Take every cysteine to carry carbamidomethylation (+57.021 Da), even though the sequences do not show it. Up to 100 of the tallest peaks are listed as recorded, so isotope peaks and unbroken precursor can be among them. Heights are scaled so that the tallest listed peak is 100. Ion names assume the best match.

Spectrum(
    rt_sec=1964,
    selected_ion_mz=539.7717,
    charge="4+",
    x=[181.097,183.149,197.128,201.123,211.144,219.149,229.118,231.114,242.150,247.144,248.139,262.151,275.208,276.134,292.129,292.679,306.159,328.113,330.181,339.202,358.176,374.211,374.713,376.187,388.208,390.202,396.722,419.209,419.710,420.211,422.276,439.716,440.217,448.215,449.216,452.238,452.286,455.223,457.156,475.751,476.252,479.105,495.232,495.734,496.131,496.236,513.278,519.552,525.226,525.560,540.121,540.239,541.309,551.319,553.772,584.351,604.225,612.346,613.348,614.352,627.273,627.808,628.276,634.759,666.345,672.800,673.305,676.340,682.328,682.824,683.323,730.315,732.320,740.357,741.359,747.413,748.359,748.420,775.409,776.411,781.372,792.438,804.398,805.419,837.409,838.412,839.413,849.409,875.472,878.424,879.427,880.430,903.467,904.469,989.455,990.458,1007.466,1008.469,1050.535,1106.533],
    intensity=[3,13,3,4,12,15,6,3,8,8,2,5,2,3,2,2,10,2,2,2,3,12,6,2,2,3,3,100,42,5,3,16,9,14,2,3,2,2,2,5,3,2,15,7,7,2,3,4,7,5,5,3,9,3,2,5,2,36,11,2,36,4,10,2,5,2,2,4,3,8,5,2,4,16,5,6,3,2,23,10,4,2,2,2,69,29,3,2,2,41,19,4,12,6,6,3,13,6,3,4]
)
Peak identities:
m/z 878.424: y7+
m/z 612.346: b6+
m/z 775.409: b7+
m/z 879.427: y7+ isotope
m/z 439.716: y7++
m/z 495.232: y8-H2O++
m/z 1007.466: y8+
m/z 903.467: b8+
m/z 613.348: b6+ isotope
m/z 776.411: b7+ isotope
m/z 440.217: y7++ isotope
m/z 682.824: y11-NH3++
m/z 495.734: y8-H2O++ isotope
m/z 904.469: b8+ isotope
m/z 989.455: y8-H2O+
m/z 1008.469: y8+ isotope
m/z 747.413: a7+
m/z 584.351: a6+
m/z 666.345: y5+
m/z 262.151: b5-H2O++
m/z 683.323: y11-NH3++ isotope
m/z 781.372: y6+
m/z 880.430: y7+ 2nd isotope
m/z 1106.533: y9+
m/z 732.320: int(PDDEFK)
m/z 358.176: int(FVE-H2O)
m/z 422.276: y3+
m/z 452.238: b8++
m/z 990.458: y8-H2O+ isotope
m/z 1050.535: b9+
m/z 682.328: y11-H2O++
m/z 551.319: y4+
m/z 604.225: int(PDDEF)
m/z 748.420: a7+ isotope
m/z 376.187: int(FVE)
m/z 496.236: y8-H2O++ 2nd isotope
m/z 457.156: int(EPDD)
m/z 328.113: int(PDD)
m/z 275.208: y2+
m/z 553.772: y9++
m/z 388.208: b7++
m/z 614.352: b6+ 2nd isotope
m/z 875.472: a8+
Proposed sequence: VVRGEAYQFVEPDDEFKK
Probability correct: 0.99
Alternatives: none found
Modifications: none | Formula: C98H146N24O31 | Error: -0.4 ppm | Explained intensity: 38% | From protein: Cholesterol oxidase (CTHT_0027980, G0S7F7) | Taxon: Chaetomium thermophilum | Precursor neutral mass: 2155.058 Da | Stretches of unproven order: V1-A6

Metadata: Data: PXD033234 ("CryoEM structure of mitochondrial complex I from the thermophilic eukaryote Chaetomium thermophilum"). The origin of the sample is Thermochaetoides thermophila. The sample: material: purified mitochondrial complex I. Digested with trypsin. Tandem mass spectra were obtained on Orbitrap Fusion Lumos by means of HCD fragmentation.